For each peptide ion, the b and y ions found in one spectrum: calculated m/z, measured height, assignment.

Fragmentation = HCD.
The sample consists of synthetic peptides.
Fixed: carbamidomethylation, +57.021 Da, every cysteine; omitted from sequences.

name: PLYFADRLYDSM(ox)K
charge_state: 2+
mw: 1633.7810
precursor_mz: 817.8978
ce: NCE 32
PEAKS
147.113 = 28.0 = y1, 211.144 = 100.0 = b2, 294.148 = 12.0 = y2, 374.207 = 33.0 = b3
381.180 = 31.0 = y3, 488.766 = 3.0 = b8(2+), 496.207 = 11.0 = y4, 521.276 = 8.0 = b4
592.313 = 3.0 = b5, 627.811 = 11.0 = b10(2+), 631.298 = 4.0 = y10(2+), 659.271 = 5.0 = y5
671.327 = 6.0 = b11(2+), 707.340 = 9.0 = b6, 712.829 = 25.0 = y11(2+), 769.371 = 10.0 = y12(2+)
772.355 = 5.0 = y6, 863.441 = 10.0 = b7, 928.456 = 9.0 = y7, 976.525 = 7.0 = b8
1043.483 = 5.0 = y8, 1114.520 = 14.0 = y9, 1139.588 = 13.0 = b9, 1254.615 = 49.0 = b10
1261.588 = 16.0 = y10, 1341.647 = 13.0 = b11, 1424.651 = 26.0 = y11, 1488.683 = 3.0 = b12
1537.736 = 5.0 = y12

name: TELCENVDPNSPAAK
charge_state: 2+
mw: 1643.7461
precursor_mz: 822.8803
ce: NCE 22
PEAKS
147.113 = 7.1 = y1, 218.150 = 4.8 = y2, 231.098 = 21.4 = b2, 344.182 = 16.7 = b3
386.240 = 35.7 = y4, 473.272 = 7.1 = y5, 504.212 = 16.7 = b4, 587.315 = 2.4 = y6
633.255 = 16.7 = b5, 651.293 = 23.8 = y12(2+), 684.367 = 78.6 = y7, 707.835 = 71.4 = y13(2+)
747.298 = 11.9 = b6, 772.357 = 2.4 = y14(2+), 799.394 = 100.0 = y8, 846.366 = 45.2 = b7
898.463 = 21.4 = y9, 961.393 = 40.5 = b8, 1012.506 = 33.3 = y10, 1141.548 = 26.2 = y11
1172.489 = 2.4 = b10, 1259.521 = 14.3 = b11, 1301.579 = 21.4 = y12, 1414.663 = 4.8 = y13
1498.648 = 2.4 = b14

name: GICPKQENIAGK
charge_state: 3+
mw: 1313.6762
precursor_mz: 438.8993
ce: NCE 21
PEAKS
171.113 = 7.0 = b2, 204.134 = 2.0 = y2, 275.171 = 4.0 = y3, 331.143 = 7.0 = b3
388.255 = 2.0 = y4, 444.251 = 4.0 = y8(2+), 492.777 = 44.0 = y9(2+), 502.298 = 2.0 = y5
572.793 = 100.0 = y10(2+), 631.341 = 2.0 = y6, 759.400 = 2.0 = y7, 927.435 = 1.0 = b8

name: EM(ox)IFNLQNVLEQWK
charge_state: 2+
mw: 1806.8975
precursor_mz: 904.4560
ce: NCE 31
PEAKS
147.113 = 16.0 = y1, 277.085 = 100.0 = b2, 333.192 = 41.0 = y2, 390.169 = 47.0 = b3
461.251 = 33.0 = y3, 537.238 = 8.0 = b4, 590.293 = 52.0 = y4, 651.281 = 7.0 = b5
703.377 = 64.0 = y5, 709.875 = 2.0 = y11(2+), 764.365 = 13.0 = b6, 766.417 = 2.0 = y12(2+)
802.446 = 21.0 = y6, 892.423 = 2.0 = b7, 916.489 = 65.0 = y7, 1006.466 = 2.0 = b8
1044.547 = 68.0 = y8, 1105.535 = 5.0 = b9, 1157.631 = 49.0 = y9, 1271.674 = 69.0 = y10
1418.743 = 47.0 = y11, 1531.827 = 19.0 = y12

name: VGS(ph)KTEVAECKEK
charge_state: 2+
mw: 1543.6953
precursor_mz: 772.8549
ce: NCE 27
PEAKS
147.113 = 7.0 = y1, 276.155 = 14.0 = y2, 324.096 = 2.0 = b3, 404.250 = 4.0 = y3
452.190 = 8.0 = b4, 553.238 = 5.0 = b5, 564.281 = 28.0 = y4, 611.311 = 26.0 = y10(2+)
682.281 = 8.0 = b6, 693.324 = 21.0 = y5, 694.810 = 16.0 = y11(2+), 699.802 = 18.0 = b12(2+)
764.361 = 100.0 = y6, 781.349 = 14.0 = b7, 852.386 = 8.0 = b8, 863.429 = 26.0 = y7
981.429 = 8.0 = b9, 992.472 = 21.0 = y8, 1093.519 = 42.0 = y9, 1221.614 = 4.0 = y10
1269.554 = 5.0 = b11, 1398.597 = 3.0 = b12

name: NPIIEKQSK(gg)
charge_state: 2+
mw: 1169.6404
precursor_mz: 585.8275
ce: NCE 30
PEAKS
212.103 = 20.0 = b2, 261.156 = 18.0 = y1, 325.187 = 62.0 = b3, 348.188 = 18.0 = y2
423.738 = 3.0 = y6(2+), 438.271 = 10.0 = b4, 476.246 = 6.0 = y3, 480.280 = 7.0 = y7(2+)
528.806 = 64.0 = y8(2+), 567.314 = 5.0 = b5, 604.341 = 23.0 = y4, 733.384 = 54.0 = y5
823.467 = 7.0 = b7, 846.468 = 100.0 = y6, 910.499 = 7.0 = b8, 959.552 = 29.0 = y7
1056.605 = 3.0 = y8

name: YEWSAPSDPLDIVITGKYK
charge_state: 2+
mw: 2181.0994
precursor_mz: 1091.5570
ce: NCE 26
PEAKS
293.113 = 36.0 = b2, 310.176 = 6.0 = y2, 438.271 = 5.0 = y3, 479.193 = 28.0 = b3
495.293 = 11.0 = y4, 566.225 = 20.0 = b4, 596.340 = 26.0 = y5, 637.262 = 42.0 = b5
709.424 = 22.0 = y6, 773.430 = 18.0 = y14(2+), 808.493 = 12.0 = y7, 808.948 = 18.0 = y15(2+)
852.464 = 11.0 = y16(2+), 921.577 = 17.0 = y8, 936.373 = 12.0 = b8, 945.504 = 7.0 = y17(2+)
1246.741 = 54.0 = y11, 1361.767 = 8.0 = y12, 1448.800 = 7.0 = y13, 1545.852 = 100.0 = y14
1616.889 = 12.0 = y15, 1703.921 = 6.0 = y16

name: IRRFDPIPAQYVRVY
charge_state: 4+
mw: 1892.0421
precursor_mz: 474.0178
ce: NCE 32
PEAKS
182.081 = 4.0 = y1, 281.150 = 1.0 = y2, 344.698 = 47.0 = b5(2+), 350.195 = 2.0 = y5(2+)
393.224 = 12.0 = b6(2+), 426.294 = 1.0 = b3, 437.251 = 11.0 = y3, 449.767 = 100.0 = b7(2+)
498.293 = 7.0 = b8(2+), 533.811 = 38.0 = b9(2+), 536.319 = 22.0 = y4, 538.307 = 3.0 = b13(3+)
597.841 = 14.0 = b10(2+), 679.372 = 1.0 = b11(2+), 688.389 = 5.0 = b5, 699.382 = 27.0 = y5
827.441 = 4.0 = y6

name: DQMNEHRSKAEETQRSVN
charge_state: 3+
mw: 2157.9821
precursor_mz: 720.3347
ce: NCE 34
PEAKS
133.061 = 67.3 = y1, 244.093 = 100.0 = b2, 375.133 = 11.5 = b3, 456.193 = 3.8 = b7(2+)
475.262 = 3.8 = y4, 499.709 = 1.9 = b8(2+), 563.757 = 28.9 = b9(2+), 599.275 = 13.5 = b10(2+)
603.321 = 7.7 = y5, 618.219 = 5.8 = b5, 663.796 = 13.5 = b11(2+), 702.863 = 15.4 = y12(2+)
704.369 = 21.2 = y6, 728.318 = 7.7 = b12(2+), 755.278 = 1.9 = b6, 771.393 = 46.1 = y13(2+)
778.842 = 1.9 = b13(2+), 833.411 = 19.2 = y7, 835.914 = 21.2 = y14(2+), 892.935 = 59.6 = y15(2+)
911.379 = 1.9 = b7, 958.456 = 55.8 = y16(2+), 962.454 = 13.5 = y8, 964.437 = 7.7 = b16(2+)
1013.972 = 3.8 = b17(2+), 1033.491 = 19.2 = y9

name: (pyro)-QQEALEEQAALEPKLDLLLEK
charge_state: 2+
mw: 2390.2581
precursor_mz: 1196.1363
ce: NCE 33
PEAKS
147.113 = 6.0 = y1, 240.098 = 23.0 = b2, 276.155 = 10.0 = y2, 369.140 = 48.0 = b3
389.239 = 11.0 = y3, 440.178 = 100.0 = b4, 502.324 = 6.0 = y4, 553.262 = 37.0 = b5
615.408 = 8.0 = y5, 682.304 = 14.0 = b6, 726.937 = 1.0 = y13(2+), 730.435 = 3.0 = y6
790.967 = 1.0 = y14(2+), 811.347 = 5.0 = b7, 843.519 = 2.0 = y7, 855.488 = 2.0 = y15(2+)
939.405 = 1.0 = b8, 976.551 = 1.0 = y17(2+), 1010.443 = 11.0 = b9, 1068.666 = 20.0 = y9
1081.480 = 2.0 = b10, 1197.709 = 6.0 = y10, 1310.793 = 6.0 = y11, 1381.830 = 7.0 = y12
1452.867 = 6.0 = y13, 1580.926 = 2.0 = y14, 1709.968 = 2.0 = y15, 1839.011 = 1.0 = y16

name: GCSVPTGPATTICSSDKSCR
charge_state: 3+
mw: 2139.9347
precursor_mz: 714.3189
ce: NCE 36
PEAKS
175.119 = 33.3 = y1, 218.059 = 65.1 = b2, 305.091 = 47.0 = b3, 422.182 = 22.7 = y3
550.277 = 86.4 = y4, 556.745 = 10.6 = y9(2+), 607.269 = 12.1 = y10(2+), 657.792 = 22.7 = y11(2+)
665.304 = 12.1 = y5, 741.837 = 45.5 = y13(2+), 752.336 = 19.7 = y6, 770.348 = 65.1 = y14(2+)
820.872 = 22.7 = y15(2+), 839.368 = 40.9 = y7, 860.387 = 15.1 = b17(2+), 869.398 = 57.6 = y16(2+)
999.398 = 100.0 = y8, 1112.482 = 48.5 = y9, 1213.530 = 65.1 = y10, 1314.578 = 45.5 = y11
1385.615 = 15.1 = y12, 1482.667 = 10.6 = y13, 1539.689 = 12.1 = y14

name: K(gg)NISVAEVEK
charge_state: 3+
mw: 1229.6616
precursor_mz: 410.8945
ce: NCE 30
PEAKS
147.113 = 39.0 = y1, 179.098 = 2.0 = b2(2+), 276.155 = 29.0 = y2, 337.690 = 2.0 = y6(2+)
357.188 = 39.0 = b2, 375.224 = 36.0 = y3, 470.272 = 36.0 = b3, 494.769 = 3.0 = y9(2+)
504.266 = 30.0 = y4, 557.304 = 24.0 = b4, 575.304 = 100.0 = y5, 656.373 = 10.0 = b5
674.372 = 49.0 = y6, 761.404 = 52.0 = y7